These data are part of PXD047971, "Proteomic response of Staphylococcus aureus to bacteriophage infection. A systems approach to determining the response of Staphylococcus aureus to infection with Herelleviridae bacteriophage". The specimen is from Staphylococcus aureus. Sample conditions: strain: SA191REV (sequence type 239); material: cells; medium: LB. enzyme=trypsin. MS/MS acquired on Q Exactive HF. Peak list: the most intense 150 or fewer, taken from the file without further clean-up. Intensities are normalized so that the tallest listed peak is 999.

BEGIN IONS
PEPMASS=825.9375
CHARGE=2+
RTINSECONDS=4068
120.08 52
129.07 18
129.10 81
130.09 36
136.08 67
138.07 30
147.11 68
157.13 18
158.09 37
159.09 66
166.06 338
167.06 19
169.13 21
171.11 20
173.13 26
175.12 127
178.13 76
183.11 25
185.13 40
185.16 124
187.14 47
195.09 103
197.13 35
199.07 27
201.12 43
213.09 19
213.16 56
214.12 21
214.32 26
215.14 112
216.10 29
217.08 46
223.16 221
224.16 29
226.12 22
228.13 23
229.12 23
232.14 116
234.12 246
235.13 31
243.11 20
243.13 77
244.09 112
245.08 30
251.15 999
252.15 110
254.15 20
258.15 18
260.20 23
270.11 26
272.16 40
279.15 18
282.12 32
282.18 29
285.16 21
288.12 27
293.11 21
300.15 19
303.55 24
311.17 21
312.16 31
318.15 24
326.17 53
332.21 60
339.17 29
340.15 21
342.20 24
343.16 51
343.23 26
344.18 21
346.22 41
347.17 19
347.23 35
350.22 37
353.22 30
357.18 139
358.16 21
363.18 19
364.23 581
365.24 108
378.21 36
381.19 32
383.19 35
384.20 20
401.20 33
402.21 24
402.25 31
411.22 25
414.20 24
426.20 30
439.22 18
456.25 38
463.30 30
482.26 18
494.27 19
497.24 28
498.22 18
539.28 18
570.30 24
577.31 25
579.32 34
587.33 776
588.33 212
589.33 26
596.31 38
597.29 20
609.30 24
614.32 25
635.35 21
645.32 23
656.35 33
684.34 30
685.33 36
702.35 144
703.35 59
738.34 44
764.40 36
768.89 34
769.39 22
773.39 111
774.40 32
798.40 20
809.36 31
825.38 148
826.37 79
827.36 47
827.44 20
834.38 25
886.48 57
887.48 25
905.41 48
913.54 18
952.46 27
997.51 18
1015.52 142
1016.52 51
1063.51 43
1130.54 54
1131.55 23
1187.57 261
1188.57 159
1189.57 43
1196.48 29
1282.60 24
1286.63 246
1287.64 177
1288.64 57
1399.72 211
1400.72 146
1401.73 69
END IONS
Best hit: HGSVIDEPVEIQSIK (medium, 65%); or something else (very low, 35%)
Peak assignments: 1286.63 b12-H2O | 1287.64 b12-H2O iso1 | 195.09 b2 | 129.10 y1-H2O | 147.11 y1 | 1288.64 b12-H2O iso2 | 738.34 b7 | 1063.51 b10 | 130.09 y1-NH3 | 381.19 b4 | 282.12 b3 | 609.30 b6 | 570.30 y10-H2O^2 | 260.20 y2 | 494.27 b5 | 363.18 b4-H2O | 913.54 y8